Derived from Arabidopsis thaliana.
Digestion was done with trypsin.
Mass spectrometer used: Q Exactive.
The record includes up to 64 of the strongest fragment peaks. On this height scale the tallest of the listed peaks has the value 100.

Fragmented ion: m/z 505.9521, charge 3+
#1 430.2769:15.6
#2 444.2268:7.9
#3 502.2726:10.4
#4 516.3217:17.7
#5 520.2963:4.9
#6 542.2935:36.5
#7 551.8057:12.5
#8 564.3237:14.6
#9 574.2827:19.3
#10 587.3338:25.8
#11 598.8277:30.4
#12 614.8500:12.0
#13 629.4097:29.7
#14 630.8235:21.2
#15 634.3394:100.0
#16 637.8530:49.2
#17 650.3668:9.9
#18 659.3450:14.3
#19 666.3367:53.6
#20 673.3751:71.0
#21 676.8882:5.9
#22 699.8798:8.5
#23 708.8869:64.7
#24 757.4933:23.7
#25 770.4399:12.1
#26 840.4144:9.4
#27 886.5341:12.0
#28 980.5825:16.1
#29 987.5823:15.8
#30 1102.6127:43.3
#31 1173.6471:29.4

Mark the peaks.
y4 516.3217
y6 757.4933
y7 886.5341
y8 987.5823
y9 1102.6127
y9(2+) 551.8057
y10 1173.6471
y10(2+) 587.3338
y11(2+) 637.8530
y12(2+) 673.3751
y13(2+) 708.8869
b9(2+) 444.2268
y13-H2O(2+) 699.8798

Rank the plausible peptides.
VAATAS[+27.9949]TEKLELVR
Est. probability: 0.85
Also possible: something else - 0.15

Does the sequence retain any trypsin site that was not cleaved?
The number of missed sites is 1: after K9.

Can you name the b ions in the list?
b9.